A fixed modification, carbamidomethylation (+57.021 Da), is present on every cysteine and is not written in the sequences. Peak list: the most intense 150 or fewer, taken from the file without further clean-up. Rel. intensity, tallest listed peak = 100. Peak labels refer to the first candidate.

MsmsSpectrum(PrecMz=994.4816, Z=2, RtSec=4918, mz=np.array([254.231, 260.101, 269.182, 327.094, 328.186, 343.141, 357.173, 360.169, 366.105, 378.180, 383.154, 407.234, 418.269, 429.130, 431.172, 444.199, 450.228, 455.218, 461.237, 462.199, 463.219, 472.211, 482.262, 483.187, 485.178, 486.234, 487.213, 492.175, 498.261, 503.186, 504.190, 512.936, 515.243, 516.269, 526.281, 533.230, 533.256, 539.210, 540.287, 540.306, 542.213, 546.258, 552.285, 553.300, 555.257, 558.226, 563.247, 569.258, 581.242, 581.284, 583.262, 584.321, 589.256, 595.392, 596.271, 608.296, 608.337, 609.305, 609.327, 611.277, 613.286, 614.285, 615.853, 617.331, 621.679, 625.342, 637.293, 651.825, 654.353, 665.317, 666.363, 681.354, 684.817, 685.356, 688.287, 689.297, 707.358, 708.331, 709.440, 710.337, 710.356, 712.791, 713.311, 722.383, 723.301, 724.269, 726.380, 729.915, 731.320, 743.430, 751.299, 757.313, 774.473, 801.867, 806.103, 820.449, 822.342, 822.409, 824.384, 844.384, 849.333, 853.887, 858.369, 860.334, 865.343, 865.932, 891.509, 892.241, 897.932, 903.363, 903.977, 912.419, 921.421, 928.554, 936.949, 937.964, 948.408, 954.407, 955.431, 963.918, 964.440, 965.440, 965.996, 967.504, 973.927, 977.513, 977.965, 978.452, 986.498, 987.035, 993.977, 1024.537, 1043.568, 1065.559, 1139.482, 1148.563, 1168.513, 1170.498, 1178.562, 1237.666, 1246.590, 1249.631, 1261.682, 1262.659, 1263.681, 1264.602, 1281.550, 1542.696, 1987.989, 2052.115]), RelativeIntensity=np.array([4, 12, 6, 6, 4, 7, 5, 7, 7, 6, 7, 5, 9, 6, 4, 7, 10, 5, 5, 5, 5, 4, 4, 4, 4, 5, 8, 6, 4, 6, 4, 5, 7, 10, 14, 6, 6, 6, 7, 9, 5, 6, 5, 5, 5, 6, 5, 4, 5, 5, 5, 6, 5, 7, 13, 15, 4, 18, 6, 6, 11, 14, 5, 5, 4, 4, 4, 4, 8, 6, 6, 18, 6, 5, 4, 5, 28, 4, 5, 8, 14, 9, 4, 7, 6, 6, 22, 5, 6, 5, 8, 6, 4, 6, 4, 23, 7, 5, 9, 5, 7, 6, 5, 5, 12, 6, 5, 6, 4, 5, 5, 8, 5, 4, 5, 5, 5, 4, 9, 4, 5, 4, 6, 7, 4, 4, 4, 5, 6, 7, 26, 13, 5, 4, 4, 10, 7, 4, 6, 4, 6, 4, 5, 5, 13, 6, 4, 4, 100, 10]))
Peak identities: 260.101 is b2 | 343.141 is b3-H2O | 450.228 is y4 | 533.256 is y5-H2O | 553.300 is y11-H2O++ | 608.296 is y6 | 707.358 is y7 | 751.299 is b6 | 820.449 is y8 | 865.343 is b7 | 967.504 is y9 | 1024.537 is y10 | 1168.513 is b10
Best candidate: CVTQFDNVGFLVGTSSTR, 90%
Modified residues: only the fixed ones; Elemental formula: C85H134N24O29S; Precursor error: +0.9 ppm; Bond coverage: 9 of 17; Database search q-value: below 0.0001; Precursor neutral mass: 1986.949 Da; Residues the ladder does not order: C1-V2, T3-D6, G13-T14, S15-R18

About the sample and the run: The sample comes from Schizosaccharomyces pombe 927. Sample details: material: mitochondria; extract: anti-cMyc immunoprecipitate. Protein cleavage by trypsin. Instrument | timsTOF Pro.